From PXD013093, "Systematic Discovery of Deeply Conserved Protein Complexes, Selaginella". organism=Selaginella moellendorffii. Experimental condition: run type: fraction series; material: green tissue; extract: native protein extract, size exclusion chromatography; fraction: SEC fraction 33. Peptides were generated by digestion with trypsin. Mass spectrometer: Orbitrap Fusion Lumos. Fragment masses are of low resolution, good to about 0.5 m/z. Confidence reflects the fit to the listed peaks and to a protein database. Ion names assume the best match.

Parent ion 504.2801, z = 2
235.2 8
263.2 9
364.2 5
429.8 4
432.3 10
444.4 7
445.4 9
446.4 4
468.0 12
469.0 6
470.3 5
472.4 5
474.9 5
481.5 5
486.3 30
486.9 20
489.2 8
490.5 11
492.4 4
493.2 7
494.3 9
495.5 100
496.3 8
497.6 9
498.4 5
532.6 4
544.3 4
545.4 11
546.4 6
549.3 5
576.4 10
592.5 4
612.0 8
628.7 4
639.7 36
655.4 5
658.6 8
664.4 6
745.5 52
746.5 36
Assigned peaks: y3 (432.3); y4 (545.4); y5 (658.6); y6 (745.5); b2 (263.2); b5 (576.4); b4-18 (445.4); a2 (235.2); parent-18^2 (495.5)
Ranked matches:
1) VYSLIEQR (confidence 0.98)
Modifications: none | Chemical formula: C45H74N12O14 | Theoretical neutral mass: 1006.5447 Da | Error: +0.9 ppm | Bonds covered: 4 of 7 | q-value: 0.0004 | From protein: DUF1995 domain-containing protein (SELMODRAFT_429956, D8T7W0) | Location: 216-223 | Species: Selaginella moellendorffii | Observed mass: 1006.546 Da